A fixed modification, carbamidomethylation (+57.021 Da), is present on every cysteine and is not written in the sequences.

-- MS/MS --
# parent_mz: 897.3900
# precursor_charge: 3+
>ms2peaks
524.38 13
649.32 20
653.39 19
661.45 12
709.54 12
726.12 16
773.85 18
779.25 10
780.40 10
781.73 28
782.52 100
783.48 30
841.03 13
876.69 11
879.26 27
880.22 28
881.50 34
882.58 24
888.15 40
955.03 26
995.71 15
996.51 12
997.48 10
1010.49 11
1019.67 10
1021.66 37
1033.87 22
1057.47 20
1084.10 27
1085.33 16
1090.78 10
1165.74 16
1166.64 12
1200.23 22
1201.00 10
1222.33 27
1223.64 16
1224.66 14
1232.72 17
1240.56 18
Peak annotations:
524.38 y4
649.32 b5
653.39 y5
661.45 b10^2+
726.12 b11^2+
782.52 y6
841.03 b13^2+
881.50 y7
882.58 y7 isotope
955.03 b15^2+
1010.49 y8
1019.67 b16^2+
1021.66 y16^2+
1084.10 b17^2+
1165.74 b18^2+
1200.23 y19^2+
1222.33 b19^2+
1240.56 y10
Interpretation: KYPMEPMEEWEDDEVEEYITK
P(correct): 99%
Alternative assignments: nothing close
Modified residues: none | Precursor mass error: +1.1 ppm | Backbone bonds with an ion: 11 of 20

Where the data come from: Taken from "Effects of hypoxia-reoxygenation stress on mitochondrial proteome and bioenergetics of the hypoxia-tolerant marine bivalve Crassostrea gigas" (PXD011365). The sample analysed here came from Magallana gigas. The sample: material: gill mitochondria; extract: phosphoprotein-enriched mitochondrial proteins. Protease for the digest: trypsin. Fragment m/z values are accurate only to about 0.5.